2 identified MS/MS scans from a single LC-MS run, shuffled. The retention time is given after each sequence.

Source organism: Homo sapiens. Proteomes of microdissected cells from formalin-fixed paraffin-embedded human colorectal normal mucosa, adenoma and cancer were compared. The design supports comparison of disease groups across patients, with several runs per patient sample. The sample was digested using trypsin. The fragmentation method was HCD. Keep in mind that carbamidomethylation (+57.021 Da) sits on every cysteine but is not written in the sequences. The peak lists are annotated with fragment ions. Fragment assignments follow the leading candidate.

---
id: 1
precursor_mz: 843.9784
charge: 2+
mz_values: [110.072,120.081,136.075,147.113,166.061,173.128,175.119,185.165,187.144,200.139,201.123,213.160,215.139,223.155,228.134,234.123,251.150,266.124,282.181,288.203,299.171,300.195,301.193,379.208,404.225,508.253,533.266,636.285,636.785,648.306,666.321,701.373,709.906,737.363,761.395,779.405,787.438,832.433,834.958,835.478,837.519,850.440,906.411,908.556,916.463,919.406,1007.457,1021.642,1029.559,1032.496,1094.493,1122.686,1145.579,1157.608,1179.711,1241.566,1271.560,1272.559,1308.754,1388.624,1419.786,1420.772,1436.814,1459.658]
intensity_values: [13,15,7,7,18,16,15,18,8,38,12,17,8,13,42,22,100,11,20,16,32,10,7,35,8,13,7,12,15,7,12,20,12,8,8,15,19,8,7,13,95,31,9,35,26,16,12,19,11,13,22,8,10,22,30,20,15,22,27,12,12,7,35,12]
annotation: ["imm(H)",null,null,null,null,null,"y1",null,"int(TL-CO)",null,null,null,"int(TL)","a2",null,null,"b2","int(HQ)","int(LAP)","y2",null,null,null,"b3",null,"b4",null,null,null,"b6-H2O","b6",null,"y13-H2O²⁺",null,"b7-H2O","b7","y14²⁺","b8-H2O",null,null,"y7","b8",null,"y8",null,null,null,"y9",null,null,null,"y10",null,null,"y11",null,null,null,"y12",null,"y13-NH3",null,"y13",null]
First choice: LHQEGTLAPPILELR, near certain
Eluted at 132.8 min

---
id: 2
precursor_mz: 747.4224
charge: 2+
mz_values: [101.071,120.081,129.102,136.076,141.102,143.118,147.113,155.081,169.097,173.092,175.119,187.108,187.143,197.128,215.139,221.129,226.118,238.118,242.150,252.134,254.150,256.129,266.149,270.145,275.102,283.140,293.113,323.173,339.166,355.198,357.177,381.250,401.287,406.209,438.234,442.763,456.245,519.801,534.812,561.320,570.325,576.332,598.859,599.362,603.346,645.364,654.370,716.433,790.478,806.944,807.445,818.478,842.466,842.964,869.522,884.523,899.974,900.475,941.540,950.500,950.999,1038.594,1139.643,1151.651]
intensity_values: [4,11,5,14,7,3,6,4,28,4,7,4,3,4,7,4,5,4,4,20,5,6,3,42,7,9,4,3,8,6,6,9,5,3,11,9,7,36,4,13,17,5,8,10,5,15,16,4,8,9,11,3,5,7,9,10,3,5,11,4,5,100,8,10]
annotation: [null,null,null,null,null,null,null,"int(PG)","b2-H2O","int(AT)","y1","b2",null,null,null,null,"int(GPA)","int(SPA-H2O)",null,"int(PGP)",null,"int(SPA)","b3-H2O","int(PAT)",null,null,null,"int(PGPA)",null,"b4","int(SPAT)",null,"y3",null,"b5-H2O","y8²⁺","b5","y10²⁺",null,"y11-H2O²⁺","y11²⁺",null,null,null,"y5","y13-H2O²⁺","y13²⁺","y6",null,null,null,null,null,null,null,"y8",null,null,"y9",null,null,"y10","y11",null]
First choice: VSPATPGPALSDILR, near certain
Eluted at 145.2 min